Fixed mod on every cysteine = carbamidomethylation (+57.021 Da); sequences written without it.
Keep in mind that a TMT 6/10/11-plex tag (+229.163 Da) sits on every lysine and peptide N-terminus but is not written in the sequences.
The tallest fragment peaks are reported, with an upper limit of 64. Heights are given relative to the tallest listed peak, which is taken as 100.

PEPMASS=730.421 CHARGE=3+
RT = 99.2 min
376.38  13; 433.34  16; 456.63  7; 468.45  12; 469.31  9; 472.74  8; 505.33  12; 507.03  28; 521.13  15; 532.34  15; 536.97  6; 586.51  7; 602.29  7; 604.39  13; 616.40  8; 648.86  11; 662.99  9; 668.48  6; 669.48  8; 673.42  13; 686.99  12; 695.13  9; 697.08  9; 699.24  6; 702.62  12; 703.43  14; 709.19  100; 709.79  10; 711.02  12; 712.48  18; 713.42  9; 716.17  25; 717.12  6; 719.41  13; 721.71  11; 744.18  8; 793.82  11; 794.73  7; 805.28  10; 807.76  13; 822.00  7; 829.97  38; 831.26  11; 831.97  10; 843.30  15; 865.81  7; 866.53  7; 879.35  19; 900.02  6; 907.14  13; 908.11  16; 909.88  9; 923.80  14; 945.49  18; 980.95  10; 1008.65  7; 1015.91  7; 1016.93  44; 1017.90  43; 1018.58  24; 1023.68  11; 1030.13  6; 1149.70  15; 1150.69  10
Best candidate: ANIGGLREPWYVVEK - firm, 99%
Molecular formula: C96[13C]8H163N23[15N]2O26
Calculated mass: 2188.2410 Da
Matched intensity: 27%
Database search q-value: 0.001
Neutral mass: 2188.241 Da
What each peak is: y(1) = 376.38, b(7)^2 = 456.63, y(2) = 505.33, b(8)^2 = 521.13, y(3) = 604.39, y(4) = 703.43, y(9)-H2O^2 = 709.19, b(11)^2 = 744.18, b(13)^2 = 843.30, y(5) = 866.53, y(14)^2 = 945.49, y(7) = 1149.70, y(7)+i = 1150.69

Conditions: The sample was taken from Homo sapiens. Sample details: fraction: 17. The protease here was trypsin. Instrument: Orbitrap Fusion Lumos, CID. Expect fragment mass errors of up to 0.5 m/z.